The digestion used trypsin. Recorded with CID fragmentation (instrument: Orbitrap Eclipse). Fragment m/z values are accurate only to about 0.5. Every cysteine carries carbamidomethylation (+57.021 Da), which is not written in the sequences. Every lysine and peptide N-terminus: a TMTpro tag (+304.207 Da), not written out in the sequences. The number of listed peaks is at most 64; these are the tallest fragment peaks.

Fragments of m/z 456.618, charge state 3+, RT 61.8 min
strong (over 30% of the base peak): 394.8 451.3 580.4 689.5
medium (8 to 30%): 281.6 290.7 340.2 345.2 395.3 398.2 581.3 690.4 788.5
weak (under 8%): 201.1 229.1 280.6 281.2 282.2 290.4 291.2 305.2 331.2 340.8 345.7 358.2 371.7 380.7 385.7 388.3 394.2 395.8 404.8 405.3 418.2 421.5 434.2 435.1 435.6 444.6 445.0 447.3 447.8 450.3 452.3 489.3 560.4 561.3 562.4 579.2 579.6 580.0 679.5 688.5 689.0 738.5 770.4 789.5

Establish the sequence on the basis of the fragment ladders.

Precursor (3+) at m/z 456.618: neutral mass 1366.832 Da.

Reading from the C-terminal end, the y series starts at water plus a proton (19.018):
y1 451.3: +432.3 = K(+304.21)
y2 580.4: +129.1 = E
y3 679.5: +99.1 = V
End of the y ladder to MH+: 688.3 = residues not identified by this step

The b series is read from the N-terminus and starts from a proton (1.007):
b2 489.3: +488.3 = a gap that may be A + L/I, or P + S, after taking off the terminal +304.21 (this step gives no order)
b3 560.4: +71.1 = A
b4 689.5: +129.1 = E
b5 788.5: +99.0 = V
Whole peptide (MH+, less water) minus the last b ion: 561.3 = a gap that may be E + K(+304.21) (this step gives no order)

Reading, N- to C-terminus: <488.3>AEVEK (unresolved stretches are given as masses).

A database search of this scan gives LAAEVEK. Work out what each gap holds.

488.3 Da is [+304.2071]-LA, whose residues add up to 488.328.
Calculated mass 1366.832 Da; observed 1366.832 Da.

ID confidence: 99%
Fragment matches: 451.3 -> y1 | 580.4 -> y2 | 290.7 -> y2^2 | 679.5 -> y3 | 340.2 -> y3^2 | 489.3 -> b2 | 560.4 -> b3 | 689.5 -> b4 | 345.2 -> b4^2 | 788.5 -> b5 | 394.8 -> b5^2 | 562.4 -> y2-H2O | 452.3 -> y1 iso1 | 561.3 -> b3 iso1 | 581.3 -> y2 iso1 | 690.4 -> b4 iso1 | 789.5 -> b5 iso1